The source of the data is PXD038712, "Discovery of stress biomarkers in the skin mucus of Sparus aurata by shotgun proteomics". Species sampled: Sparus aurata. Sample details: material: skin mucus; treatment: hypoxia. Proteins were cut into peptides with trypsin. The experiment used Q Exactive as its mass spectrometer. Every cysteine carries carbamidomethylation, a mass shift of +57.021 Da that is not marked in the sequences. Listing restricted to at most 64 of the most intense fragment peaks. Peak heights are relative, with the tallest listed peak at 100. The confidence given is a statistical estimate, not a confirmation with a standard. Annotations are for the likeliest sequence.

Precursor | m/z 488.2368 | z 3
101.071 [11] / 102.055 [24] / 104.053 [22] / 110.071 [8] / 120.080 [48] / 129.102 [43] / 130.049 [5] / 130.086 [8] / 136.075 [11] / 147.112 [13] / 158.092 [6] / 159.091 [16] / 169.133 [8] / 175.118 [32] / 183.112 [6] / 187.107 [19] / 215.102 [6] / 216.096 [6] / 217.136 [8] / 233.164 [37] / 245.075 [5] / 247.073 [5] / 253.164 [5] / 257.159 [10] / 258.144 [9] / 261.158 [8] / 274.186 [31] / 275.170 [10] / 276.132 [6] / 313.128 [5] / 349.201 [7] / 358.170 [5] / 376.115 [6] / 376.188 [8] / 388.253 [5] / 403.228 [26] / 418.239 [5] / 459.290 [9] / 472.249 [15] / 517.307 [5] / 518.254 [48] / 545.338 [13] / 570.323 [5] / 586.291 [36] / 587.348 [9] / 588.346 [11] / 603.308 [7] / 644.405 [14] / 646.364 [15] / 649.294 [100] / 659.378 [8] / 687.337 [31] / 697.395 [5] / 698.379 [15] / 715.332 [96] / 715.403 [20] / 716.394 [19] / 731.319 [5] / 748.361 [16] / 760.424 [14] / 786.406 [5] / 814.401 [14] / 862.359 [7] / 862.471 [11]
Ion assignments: 175.118 -> y(1) +R, 274.186 -> y(2) +V, 403.228 -> y(3) +E, 518.254 -> y(4) +D, 649.294 -> y(5) +M, 748.361 -> y(6) +V, 472.249 -> b(4), 586.291 -> b(5) +N, 715.332 -> b(6) +E, 358.170 -> b(6)(2+), 814.401 -> b(7) +V, 158.092 -> y(1)-17, 257.159 -> y(2)-17, 253.164 -> b(2)-17, 687.337 -> a(6), 786.406 -> a(7), 245.075 -> int DE, 247.073 -> int MD, 376.115 -> int MDE, 102.055 -> Imm-E, 104.053 -> Imm-M
Likeliest peptide: IRSDNEVMDEVR - 99%
Modified residues: none
Elemental formula: C58H99N19O23S
Precursor error: +0.3 ppm
Intensity explained: 51%
Bond coverage: 8 of 11
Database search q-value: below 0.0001
Protein match: Uncharacterized LOC115591284 (LOC115591284, A0A671UTC1)
Residues: 62-73
Protein's organism: Sparus aurata
Precursor neutral mass: 1461.689 Da
Likely also present: LFQQAIQK/2 at m/z 488.28, with 147.112 -> y(1), 261.158 -> b(2), 275.170 -> y(2), 388.253 -> y(3), 459.290 -> y(4), 587.348 -> y(5), 715.403 -> y(6), 862.471 -> y(7)